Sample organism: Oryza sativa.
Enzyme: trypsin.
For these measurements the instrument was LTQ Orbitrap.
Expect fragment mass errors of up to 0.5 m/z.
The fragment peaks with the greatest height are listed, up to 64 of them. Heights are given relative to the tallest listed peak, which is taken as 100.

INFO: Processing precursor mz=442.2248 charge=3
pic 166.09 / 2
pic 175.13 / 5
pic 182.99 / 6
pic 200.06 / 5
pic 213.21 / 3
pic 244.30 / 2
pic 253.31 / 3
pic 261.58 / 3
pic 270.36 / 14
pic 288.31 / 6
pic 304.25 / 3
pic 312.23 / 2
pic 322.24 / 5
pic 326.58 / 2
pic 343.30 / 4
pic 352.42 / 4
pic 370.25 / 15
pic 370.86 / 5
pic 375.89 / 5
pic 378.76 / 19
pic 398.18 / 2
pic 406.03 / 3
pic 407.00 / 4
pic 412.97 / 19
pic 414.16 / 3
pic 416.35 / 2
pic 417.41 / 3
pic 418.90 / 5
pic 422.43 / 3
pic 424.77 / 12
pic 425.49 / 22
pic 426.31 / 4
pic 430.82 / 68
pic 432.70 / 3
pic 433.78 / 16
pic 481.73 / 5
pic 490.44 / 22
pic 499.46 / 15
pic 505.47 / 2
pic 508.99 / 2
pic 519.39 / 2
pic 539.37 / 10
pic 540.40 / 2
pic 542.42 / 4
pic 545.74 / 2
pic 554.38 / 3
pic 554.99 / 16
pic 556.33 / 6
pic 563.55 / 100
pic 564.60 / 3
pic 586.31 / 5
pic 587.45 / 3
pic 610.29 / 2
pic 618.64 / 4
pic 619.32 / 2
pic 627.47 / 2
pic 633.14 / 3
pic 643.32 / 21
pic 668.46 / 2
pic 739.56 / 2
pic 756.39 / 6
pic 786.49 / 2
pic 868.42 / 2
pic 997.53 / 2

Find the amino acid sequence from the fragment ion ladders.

In neutral form, the 3+ precursor at m/z 442.2248 has a mass of 1323.653 Da.

From a start of water plus a proton (19.018), the y ions read from the C-terminal end:
y1 175.13: +156.11 = R
y2 288.31: +113.18 = L/I
y3 425.49: +137.18 = H
y4 539.37: +113.88 = N
y5 668.46: +129.09 = E
y6 739.56: +71.10 = A
y7 868.42: +128.86 = E
y8 997.53: +129.11 = E
End of the y ladder to MH+: 327.13 = a gap, not read here

Here is the b series, read from the N-terminus and starting from a proton (1.007):
b2 200.06: +199.05 = tentatively A + K/Q, order unknown
b? 586.31: +386.25 = a gap, not read here
b? 786.49: +200.18 = tentatively A + E, or L/I + S, or T + V, order unknown

From b 200.06, y 997.53 and the neutral mass: 128.08 = K/Q

Partial sequence: [gap 199.05](K/Q)EEAENHLR. Read L as L or I.

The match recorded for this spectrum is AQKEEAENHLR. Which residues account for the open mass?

199.05 = AQ (calculated 199.096)
Calculated mass 1323.653 Da; observed 1323.653 Da.

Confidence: 0.99
Fragment matches: 563.55: y9^2+, 490.44: y8-H2O^2+, 425.49: y3, 412.97: y10-H2O^3+ or y10-NH3^3+, 499.46: y8^2+, 370.25: y6^2+, 270.36: y4^2+ or y2-H2O, 539.37: y4, 288.31: y2, 200.06: b2, 586.31: b5, 175.13: y1, 426.31: y3 13C, 587.45: b5 13C, 519.39: b9^2+, 540.40: y4 13C, 786.49: b7, 627.47: y10^2+, 997.53: y8, 868.42: y7, 668.46: y5, 739.56: y6